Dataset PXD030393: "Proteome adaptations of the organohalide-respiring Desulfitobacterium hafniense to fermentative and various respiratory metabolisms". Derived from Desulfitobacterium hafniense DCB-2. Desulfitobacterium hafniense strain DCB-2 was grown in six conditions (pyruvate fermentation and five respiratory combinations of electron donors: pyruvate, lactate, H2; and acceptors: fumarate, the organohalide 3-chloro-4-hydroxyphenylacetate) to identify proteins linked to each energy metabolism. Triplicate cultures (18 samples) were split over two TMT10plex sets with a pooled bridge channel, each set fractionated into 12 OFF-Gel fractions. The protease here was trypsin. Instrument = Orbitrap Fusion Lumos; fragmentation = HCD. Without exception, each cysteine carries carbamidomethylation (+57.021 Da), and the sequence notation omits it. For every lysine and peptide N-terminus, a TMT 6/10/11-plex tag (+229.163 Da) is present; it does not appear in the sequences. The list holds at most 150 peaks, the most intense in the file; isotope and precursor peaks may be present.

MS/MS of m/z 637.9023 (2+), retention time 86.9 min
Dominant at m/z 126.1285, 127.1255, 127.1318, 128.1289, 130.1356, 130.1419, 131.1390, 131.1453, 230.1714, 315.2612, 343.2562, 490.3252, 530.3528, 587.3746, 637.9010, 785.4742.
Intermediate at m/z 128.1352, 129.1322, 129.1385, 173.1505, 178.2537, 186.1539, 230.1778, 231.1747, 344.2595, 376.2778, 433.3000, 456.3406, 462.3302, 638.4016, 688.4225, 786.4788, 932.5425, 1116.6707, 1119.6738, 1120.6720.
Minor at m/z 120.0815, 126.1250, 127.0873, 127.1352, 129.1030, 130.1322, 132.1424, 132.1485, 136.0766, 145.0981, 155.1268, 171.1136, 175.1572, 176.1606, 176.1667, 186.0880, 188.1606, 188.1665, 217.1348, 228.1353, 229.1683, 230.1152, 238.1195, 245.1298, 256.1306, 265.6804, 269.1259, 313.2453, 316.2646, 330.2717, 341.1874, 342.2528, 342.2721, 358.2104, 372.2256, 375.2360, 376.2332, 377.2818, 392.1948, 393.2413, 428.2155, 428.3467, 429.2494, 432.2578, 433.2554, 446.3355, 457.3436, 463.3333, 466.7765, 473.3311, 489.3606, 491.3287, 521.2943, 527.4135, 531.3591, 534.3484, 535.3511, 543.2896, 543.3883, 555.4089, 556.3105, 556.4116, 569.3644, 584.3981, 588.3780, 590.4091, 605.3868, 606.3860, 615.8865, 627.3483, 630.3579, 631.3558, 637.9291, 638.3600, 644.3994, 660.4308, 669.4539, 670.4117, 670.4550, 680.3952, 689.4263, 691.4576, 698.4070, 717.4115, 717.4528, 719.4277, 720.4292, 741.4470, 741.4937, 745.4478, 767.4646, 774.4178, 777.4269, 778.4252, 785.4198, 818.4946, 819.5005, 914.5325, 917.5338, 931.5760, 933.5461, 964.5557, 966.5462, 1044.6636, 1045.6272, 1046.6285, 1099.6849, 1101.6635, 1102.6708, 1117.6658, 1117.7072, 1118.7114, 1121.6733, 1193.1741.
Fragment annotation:
120.08: F immonium
126.13: reporter ion
126.13: reporter ion
127.13: reporter ion
127.13: reporter ion
127.14: reporter ion
128.13: reporter ion
128.14: reporter ion
129.13: reporter ion
129.14: reporter ion
130.13: reporter ion
130.14: reporter ion
130.14: reporter ion
131.14: reporter ion
131.15: reporter ion
132.14: reporter ion 13C
132.15: reporter ion 13C
217.13: internal-FP-CO
230.17: cleaved tag
231.17: cleaved tag 13C
238.12: internal-PTG-H2O
245.13: internal-FP
256.13: internal-PTG
315.26: a(1)
316.26: a(1) 13C
343.26: b(1)
344.26: b(1) 13C
376.28: y(1)
377.28: y(1) 13C
393.24: y(6)++
433.30: y(2)
462.33: a(2)
463.33: a(2) 13C
466.78: y(7)++
490.33: b(2)
491.33: b(2) 13C
530.35: y(3)
531.36: y(3) 13C
569.36: b(3)-H2O
587.37: b(3)
588.38: b(3) 13C
637.90: p++
638.40: p++ 13C
660.43: a(4)
670.41: b(4)-H2O
688.42: b(4)
689.43: b(4) 13C
717.45: a(5)
745.45: b(5)
767.46: y(6)-H2O
785.47: y(6)
786.48: y(6) 13C
914.53: y(7)-H2O
932.54: y(7)
933.55: y(7) 13C
Proposed peptide: LFPTGPGK
ID confidence: 99%
Modified residues: only the fixed ones; Calculated monoisotopic mass: 1273.7800 Da; Mass error: +7.9 ppm; Matched intensity: 80%; Bond coverage: 7 of 7; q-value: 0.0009; Protein: Sulfur relay protein, TusE/DsrC/DsvC family (Dhaf_0261, B8G0R0); Taxon: Desulfitobacterium hafniense